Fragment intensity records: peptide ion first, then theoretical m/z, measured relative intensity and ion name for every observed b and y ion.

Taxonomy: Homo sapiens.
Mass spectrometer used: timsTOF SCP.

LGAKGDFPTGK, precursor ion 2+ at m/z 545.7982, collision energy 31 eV
204.134,100(y2) 305.182,91(y3) 402.235,52(y4) 427.266,84(b5) 542.293,35(b6) 549.303,60(y5) 689.362,74(b7) 721.352,34(y7)
849.446,66(y8) 887.462,62(b9) 920.484,52(y9) 977.505,46(y10)

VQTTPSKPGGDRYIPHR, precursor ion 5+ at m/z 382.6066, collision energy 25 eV
312.178,40(y2) 409.231,54(y3) 421.243,7(y6++) 522.315,88(y4) 535.778,89(y9++) 584.305,100(y10++) 648.352,98(y11++) 691.868,90(y12++)
905.471,75(y16++)

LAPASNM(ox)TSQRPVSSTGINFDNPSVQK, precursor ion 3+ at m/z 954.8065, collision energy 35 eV
461.272,88(y4) 672.367,33(y6) 685.348,24(b13++) 787.394,62(y7) 802.376,59(b8) 934.463,22(y8) 1155.063,100(y21++)

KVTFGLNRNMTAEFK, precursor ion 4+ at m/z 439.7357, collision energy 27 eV
294.181,40(y2) 329.218,100(b3) 476.287,92(b4) 494.261,51(y4) 515.793,70(b9++) 595.309,38(y5)

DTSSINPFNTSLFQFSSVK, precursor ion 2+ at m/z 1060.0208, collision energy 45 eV
246.181,40(y2) 391.146,58(b4) 504.230,100(b5) 567.314,64(y5) 618.273,94(b6) 715.326,60(b7) 842.441,57(y7) 955.525,38(y8)
1042.557,48(y9) 1277.601,15(b12) 1501.769,40(y13) 1615.812,29(y14)

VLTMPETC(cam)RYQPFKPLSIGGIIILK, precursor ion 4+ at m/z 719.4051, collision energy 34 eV
314.207,100(b3) 413.792,7(y8++) 690.326,26(b11++) 713.492,47(y7) 913.608,53(y9) 1123.745,63(y11) 1388.269,7(y24++)

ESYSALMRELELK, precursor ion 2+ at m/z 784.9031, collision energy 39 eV
260.197,91(y2) 380.145,75(b3) 389.239,100(y3) 467.177,41(b4) 787.467,16(y6) 918.508,44(y7) 938.440,46(b8) 1067.483,25(b9)
1180.567,51(b10) 1309.609,42(b11)

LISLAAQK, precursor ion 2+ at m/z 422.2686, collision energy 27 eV
346.208,41(y3) 417.246,25(y4) 498.329,25(b5) 530.330,27(y5) 617.362,100(y6) 730.446,24(y7)

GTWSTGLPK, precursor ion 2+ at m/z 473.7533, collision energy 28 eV
244.166,61(y2) 414.271,64(y4) 515.319,21(y5) 533.235,71(b5) 602.351,100(y6) 788.430,83(y7)